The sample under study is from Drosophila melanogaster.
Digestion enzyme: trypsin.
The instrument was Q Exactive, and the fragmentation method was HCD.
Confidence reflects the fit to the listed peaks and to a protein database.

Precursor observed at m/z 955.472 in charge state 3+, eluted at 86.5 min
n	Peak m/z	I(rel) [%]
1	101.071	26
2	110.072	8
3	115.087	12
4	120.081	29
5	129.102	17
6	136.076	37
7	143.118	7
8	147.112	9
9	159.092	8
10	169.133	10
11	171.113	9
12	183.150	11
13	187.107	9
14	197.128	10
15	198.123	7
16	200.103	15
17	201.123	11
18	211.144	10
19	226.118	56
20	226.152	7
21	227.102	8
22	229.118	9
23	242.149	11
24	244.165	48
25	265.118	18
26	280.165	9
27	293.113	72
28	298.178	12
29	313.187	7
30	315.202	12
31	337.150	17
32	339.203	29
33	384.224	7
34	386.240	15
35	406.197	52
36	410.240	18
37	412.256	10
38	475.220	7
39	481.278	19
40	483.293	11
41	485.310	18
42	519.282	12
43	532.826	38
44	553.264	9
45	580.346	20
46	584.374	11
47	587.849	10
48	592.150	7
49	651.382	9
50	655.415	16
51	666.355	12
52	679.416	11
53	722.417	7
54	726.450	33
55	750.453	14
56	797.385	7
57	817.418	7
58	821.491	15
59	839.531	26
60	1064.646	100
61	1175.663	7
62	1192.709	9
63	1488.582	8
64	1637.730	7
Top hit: YELLFMDDDDSSGLAQPQIAAVVAAPK (confidence 0.99)
Cleavages seen: 17 of 26 | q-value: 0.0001 | Observed mass: 2863.394 Da | Order taken from the database: Y1-E2, D7-G13, L14-A15, P17-Q18
Assigned peaks: 147.112 y1+, 244.165 y2+, 315.202 y3+, 386.240 y4+, 485.310 y5+, 584.374 y6+, 655.415 y7+, 726.450 y8+, 839.531 y9+, 1064.646 y11+, 532.826 y11++, 1192.709 y12+, 293.113 b2+, 406.197 b3+, 519.282 b4+, 666.355 b5+, 797.385 b6+, 1488.582 b13+, 129.102 y1-H2O+, 298.178 y3-NH3+, 1175.663 y12-NH3+, 265.118 a2+, 143.118 int(GL-CO), 171.113 int(GL), 198.123 int(QP-CO), 200.103 int(AQ), 226.118 int(QP), 242.149 int(QI), 313.187 int(LAQ), 339.203 int(PQI), 384.224 int(QIAA), 410.240 int(LAQP), 481.278 int(PQIAA), 580.346 int(PQIAAV), 101.071 imm Q, 120.081 imm F, 136.076 imm Y